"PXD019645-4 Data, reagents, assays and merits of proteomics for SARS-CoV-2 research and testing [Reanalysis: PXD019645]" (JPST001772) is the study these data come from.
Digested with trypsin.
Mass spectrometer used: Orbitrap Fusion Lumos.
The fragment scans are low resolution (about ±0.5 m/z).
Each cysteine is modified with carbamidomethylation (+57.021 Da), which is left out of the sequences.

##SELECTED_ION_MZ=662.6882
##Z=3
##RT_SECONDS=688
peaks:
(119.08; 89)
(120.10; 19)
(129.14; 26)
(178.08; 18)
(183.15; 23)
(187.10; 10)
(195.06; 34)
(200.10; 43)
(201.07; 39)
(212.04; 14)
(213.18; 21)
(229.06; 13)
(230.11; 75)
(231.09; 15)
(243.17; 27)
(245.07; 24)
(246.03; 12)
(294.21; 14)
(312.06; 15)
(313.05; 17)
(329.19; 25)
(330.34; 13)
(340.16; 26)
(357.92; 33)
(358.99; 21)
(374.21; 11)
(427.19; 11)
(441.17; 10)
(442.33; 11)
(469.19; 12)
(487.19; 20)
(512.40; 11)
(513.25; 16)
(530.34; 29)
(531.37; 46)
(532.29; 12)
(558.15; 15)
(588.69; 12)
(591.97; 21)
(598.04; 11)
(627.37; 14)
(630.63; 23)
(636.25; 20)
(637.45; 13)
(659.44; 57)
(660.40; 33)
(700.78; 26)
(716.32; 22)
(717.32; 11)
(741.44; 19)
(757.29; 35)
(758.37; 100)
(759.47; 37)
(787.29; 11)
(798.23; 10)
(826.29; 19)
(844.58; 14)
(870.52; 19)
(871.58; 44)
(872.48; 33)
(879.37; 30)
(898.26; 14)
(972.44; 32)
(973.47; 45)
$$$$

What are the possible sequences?
TQEDLEAQVTLVENLRK
Reliability: secure, 99%

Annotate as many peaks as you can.
129.14 = y1-H2O, 230.11 = b2, 357.92 = y9+++, 530.34 = y4, 659.44 = y5, 716.32 = b6, 717.32 = b6 M+1, 741.44 = y6-NH3, 757.29 = y13++, 758.37 = y6, 759.47 = y6 M+1, 787.29 = b7, 871.58 = y7, 972.44 = y8